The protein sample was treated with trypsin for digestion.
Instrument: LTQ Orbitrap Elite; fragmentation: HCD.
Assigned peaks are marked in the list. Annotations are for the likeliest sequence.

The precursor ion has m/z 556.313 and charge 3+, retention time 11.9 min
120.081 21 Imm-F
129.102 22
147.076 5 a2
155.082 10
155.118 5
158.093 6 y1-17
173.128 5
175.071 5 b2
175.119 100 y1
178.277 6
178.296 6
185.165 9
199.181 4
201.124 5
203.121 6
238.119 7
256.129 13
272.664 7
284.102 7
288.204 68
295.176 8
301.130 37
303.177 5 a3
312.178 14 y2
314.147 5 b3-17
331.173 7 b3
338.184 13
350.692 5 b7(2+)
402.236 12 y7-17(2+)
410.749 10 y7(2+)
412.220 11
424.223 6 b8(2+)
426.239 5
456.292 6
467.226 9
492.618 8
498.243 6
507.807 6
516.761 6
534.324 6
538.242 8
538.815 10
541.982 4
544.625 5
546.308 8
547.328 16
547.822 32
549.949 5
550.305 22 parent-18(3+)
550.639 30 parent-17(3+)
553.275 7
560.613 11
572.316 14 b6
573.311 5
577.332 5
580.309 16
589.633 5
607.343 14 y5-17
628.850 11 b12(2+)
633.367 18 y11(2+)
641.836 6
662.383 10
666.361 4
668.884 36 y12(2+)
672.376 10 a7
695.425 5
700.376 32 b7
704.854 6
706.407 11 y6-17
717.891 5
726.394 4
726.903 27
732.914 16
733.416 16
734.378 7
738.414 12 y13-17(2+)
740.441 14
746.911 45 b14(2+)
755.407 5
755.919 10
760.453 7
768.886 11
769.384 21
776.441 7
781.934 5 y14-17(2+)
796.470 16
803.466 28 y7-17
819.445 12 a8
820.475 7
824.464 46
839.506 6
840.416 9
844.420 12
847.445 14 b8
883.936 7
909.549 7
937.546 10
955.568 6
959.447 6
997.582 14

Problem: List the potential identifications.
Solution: SSRAGLQFPVGRVHR
Conf.: near certain
Not ruled out: none

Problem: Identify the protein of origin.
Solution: Histone H2A type 1-B (H2ac4, C0HKE1), residues 19 to 33; it is shared, with other genes numbering 10.

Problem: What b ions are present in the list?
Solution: b2, b3, b6, b7, b8, b12 and b14.

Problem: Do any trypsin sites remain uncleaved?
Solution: No cut occurred after R3 and R12, so the count is 2.